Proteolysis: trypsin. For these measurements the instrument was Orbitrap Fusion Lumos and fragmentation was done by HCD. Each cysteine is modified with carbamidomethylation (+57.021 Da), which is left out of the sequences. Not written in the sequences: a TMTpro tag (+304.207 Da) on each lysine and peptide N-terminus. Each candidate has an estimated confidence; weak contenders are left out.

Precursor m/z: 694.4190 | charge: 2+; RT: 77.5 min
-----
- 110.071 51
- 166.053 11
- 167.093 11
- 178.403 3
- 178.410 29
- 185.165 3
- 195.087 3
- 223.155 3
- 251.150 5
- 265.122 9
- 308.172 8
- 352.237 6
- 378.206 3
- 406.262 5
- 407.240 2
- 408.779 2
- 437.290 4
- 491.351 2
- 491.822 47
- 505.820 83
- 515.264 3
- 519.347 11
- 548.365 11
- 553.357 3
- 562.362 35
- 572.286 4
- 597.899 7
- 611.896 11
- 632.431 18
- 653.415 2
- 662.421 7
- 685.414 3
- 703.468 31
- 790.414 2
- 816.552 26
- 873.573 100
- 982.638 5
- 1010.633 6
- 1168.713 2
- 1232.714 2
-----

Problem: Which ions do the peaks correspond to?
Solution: b6 (873.573), b7++ (505.820), Imm-H (110.071), b8++ (562.362), b4 (703.468), b5 (816.552), b3 (632.431), b2 (519.347), b9++ (611.896), y1 (166.053), internal-GH-CO (167.093), y2 (265.122), internal-LGH (308.172), precursor-CH4SO++ (662.421), b7 (1010.633), internal-HL (251.150), b1 (406.262), a7 (982.638), y5 (572.286), y4 (515.264), internal-GH (195.087), internal-HL-CO (223.155), b8-H2O++ (553.357), y3 (378.206), precursor-H2O++ (685.414), a2 (491.351), internal-GHLV (407.240)

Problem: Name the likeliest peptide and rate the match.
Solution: {"TIIALGHLVM(ox)": 0.99}

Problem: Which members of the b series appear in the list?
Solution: b1, b2, b3, b4, b5, b6, b7, b8 and b9.